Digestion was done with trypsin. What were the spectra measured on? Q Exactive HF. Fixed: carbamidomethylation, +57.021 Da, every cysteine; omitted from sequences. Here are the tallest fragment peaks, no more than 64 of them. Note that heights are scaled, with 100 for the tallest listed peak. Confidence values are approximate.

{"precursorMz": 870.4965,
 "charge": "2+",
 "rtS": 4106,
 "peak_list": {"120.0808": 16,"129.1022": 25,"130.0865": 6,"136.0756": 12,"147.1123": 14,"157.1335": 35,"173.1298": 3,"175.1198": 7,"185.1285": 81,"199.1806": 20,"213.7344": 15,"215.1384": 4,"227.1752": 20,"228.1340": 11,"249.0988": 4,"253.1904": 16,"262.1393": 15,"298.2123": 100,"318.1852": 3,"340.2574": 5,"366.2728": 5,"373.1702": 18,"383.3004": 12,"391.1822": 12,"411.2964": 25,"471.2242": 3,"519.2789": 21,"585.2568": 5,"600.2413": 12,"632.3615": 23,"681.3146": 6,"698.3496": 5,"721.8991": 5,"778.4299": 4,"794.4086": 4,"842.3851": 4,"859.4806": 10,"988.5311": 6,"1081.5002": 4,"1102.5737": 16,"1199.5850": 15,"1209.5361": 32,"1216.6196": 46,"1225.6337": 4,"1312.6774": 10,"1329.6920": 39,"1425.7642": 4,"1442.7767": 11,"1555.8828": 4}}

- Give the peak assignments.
  147.1123 y1 +K, 262.1393 y2 +D, 391.1822 y3 +E, 519.2789 y4 +K, 632.3615 y5 +L, 859.4806 y7 +NI, 988.5311 y8 +E, 1102.5737 y9 +N, 1216.6196 y10 +N, 1329.6920 y11 +L, 1442.7767 y12 +L, 721.8991 y12++, 1555.8828 y13 +L, 778.4299 y13++, 185.1285 b2 +AL, 298.2123 b3 +L, 411.2964 b4 +L, 129.1022 y1-H2O, 130.0865 y1-NH3, 373.1702 y3-H2O, 1199.5850 y10-NH3, 1312.6774 y11-NH3, 1425.7642 y12-NH3, 157.1335 a2, 383.3004 a4, 199.1806 int(LL-CO), 227.1752 int(LL), 228.1340 int(LN), 340.2574 int(LLL)

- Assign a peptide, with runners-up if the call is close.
  1. ALLLLNNENILKEDK (confidence 99%)